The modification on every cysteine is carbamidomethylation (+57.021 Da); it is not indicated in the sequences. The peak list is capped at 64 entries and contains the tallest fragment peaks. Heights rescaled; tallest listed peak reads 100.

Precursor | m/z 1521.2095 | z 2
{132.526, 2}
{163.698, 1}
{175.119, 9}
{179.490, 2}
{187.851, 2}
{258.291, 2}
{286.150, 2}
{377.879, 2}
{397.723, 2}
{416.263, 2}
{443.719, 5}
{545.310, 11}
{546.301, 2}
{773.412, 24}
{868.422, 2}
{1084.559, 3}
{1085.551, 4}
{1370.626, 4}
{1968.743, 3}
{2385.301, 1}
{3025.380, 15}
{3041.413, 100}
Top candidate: DADREAPLPENAEGFSEEPVDIDELQR
Certainty: 60%
Precursor neutral mass: 3040.404 Da
Fragment annotation: p 3041.413; y6 773.412; y4 545.310; y1 175.119; y9 1084.559; y3 416.263; y2-NH3 286.150; b8 868.422

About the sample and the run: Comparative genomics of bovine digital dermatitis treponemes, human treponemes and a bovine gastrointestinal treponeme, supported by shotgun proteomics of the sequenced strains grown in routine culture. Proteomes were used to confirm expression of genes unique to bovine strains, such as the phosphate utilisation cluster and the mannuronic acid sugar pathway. Recorded for this sample: material: cell pellet. The peptides result from digestion with trypsin. Acquisition instrument: Q Exactive.